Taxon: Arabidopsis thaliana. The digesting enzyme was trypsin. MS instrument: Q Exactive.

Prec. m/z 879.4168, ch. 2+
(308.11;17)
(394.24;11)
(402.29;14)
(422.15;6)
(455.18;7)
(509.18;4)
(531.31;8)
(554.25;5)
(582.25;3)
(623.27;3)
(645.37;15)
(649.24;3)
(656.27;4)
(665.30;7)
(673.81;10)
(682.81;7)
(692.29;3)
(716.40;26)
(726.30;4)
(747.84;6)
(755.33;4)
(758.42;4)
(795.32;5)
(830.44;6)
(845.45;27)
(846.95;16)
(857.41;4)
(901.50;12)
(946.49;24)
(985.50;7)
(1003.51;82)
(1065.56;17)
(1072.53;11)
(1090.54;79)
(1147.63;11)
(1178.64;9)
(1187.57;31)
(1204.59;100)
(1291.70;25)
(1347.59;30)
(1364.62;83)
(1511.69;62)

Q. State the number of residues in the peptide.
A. 16 residues in total.

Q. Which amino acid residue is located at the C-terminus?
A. K, lysine.

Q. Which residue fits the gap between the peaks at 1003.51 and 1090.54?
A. The spacing of 87.03 matches serine (S), whose residue mass is 87.03.

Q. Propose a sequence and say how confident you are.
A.
1. VFFC(cam)NSGTEANEAAIK	confident, 99%

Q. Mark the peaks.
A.
y5: 531.31
y7: 716.40
y8: 845.45
y9: 946.49
y10: 1003.51
y11: 1090.54
y12: 1204.59
y13: 1364.62
y13++: 682.81
y14: 1511.69
b4: 554.25
b6: 755.33
y10-H2O: 985.50
y11-H2O: 1072.53
y12-NH3: 1187.57
y13-NH3: 1347.59
y13-H2O++: 673.81
y14-NH3++: 747.84
b7-NH3: 795.32
internal FC(cam): 308.11
internal FFC(cam): 455.18
internal FC(cam)NS: 509.18

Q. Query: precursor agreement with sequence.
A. Against the calculated m/z of 879.4118, the error is +5.7 ppm.

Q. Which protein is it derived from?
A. Acetylornithine aminotransferase, chloroplastic/mitochondrial (WIN1, Q9M8M7), residues 154 to 169; the same sequence is also encoded elsewhere (other genes: 3).

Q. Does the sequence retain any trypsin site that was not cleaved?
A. Count: 0.